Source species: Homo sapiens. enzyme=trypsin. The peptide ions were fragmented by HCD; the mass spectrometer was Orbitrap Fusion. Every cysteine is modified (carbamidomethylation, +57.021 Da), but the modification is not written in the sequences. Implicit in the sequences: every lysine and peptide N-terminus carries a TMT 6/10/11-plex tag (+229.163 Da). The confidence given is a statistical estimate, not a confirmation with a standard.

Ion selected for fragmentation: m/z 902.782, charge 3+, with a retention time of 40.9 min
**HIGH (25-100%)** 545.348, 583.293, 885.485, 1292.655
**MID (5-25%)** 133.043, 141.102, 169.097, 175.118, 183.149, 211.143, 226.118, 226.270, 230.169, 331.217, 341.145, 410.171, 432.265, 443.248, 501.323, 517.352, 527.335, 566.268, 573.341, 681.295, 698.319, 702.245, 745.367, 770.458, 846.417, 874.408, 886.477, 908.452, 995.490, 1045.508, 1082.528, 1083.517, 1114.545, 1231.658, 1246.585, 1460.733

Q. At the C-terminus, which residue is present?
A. That is arginine (R).

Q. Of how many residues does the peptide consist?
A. Number of residues: 23.

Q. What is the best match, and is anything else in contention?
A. {"TTLPQDCSNPAPLSSPLN[Deamidated]GVHDR": "near certain, 99%"}

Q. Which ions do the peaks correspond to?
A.
  133.043 immonium C(cam)
  141.102 internal PA-CO
  169.097 internal PA
  175.118 y1
  183.149 internal LP-CO
  211.143 internal LP
  226.118 internal PQ
  230.169 intact tag
  331.217 b1
  341.145 internal PQD
  432.265 b2
  517.352 a3
  527.335 b3-H2O
  545.348 b3
  566.268 y5-NH3
  583.293 y5
  681.295 y6-NH3
  698.319 y6
  702.245 internal PQDCSN
  770.458 b5
  885.485 b6
  908.452 y8
  995.490 y9
  1045.508 b7
  1082.528 y10
  1114.545 b8-H2O
  1246.585 b9
  1292.655 y12
  1460.733 y14

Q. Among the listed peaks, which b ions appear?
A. b1, b2, b3, b5, b6, b7 and b9.

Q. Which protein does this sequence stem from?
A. Beta-galactosidase (GLB1, P16278), residues 420 to 442.